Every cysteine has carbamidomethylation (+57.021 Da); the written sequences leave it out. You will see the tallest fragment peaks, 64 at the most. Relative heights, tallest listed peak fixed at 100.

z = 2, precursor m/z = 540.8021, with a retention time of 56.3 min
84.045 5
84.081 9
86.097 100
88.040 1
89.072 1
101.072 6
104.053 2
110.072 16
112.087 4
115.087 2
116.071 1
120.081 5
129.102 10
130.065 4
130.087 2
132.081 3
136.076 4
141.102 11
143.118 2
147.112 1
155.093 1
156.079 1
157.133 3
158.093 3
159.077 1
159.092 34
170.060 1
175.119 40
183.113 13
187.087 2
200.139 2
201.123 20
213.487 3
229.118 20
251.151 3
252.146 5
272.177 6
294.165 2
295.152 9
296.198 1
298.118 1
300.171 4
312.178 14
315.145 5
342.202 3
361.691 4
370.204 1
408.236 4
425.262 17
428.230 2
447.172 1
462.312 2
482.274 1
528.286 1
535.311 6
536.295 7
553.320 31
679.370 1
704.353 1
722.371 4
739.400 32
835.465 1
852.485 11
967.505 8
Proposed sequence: LDLWQLHR
Chance of being right: 0.70
Alternative assignments: IDLWQLHR 0.30
Leucine and isoleucine cannot be told apart here.
Observed mass: 1079.590 Da
Peak assignments for the leading candidate: imm. L/I at 86.097, y1 at 175.119, imm. W at 159.092, y5 at 739.400, y4 at 553.320, b2 at 229.118, a2 at 201.123, y3 at 425.262, imm. H at 110.072, y2 at 312.178, y6 at 852.485, y2-NH3 at 295.152, y7 at 967.505, y4-NH3 at 536.295, imm. Q at 101.072, y4-H2O at 535.311, LW-CO internal at 272.177, imm. Q-NH3 at 84.045, WQ internal at 315.145, LW internal at 300.171, y5-NH3^2+ at 361.691, imm. R-NH3 at 112.087, y3-NH3 at 408.236, y5-NH3 at 722.371, LH internal at 251.151, b3 at 342.202, y1-NH3 at 158.093, LWQ internal at 428.230, y2-H2O at 294.165, y5^2+ at 370.204, b4 at 528.286, imm. D at 88.040, y6-NH3 at 835.465

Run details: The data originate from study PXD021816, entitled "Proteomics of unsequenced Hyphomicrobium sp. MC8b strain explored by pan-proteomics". organism=Hyphomicrobium sp. MC8b. Experimental condition: strain: MC8b; material: cells; medium: mineral minimal medium; time: exponential phase; genome: PRJEB40967. The proteins underwent trypsin digestion. The measurements were made on Q Exactive HF.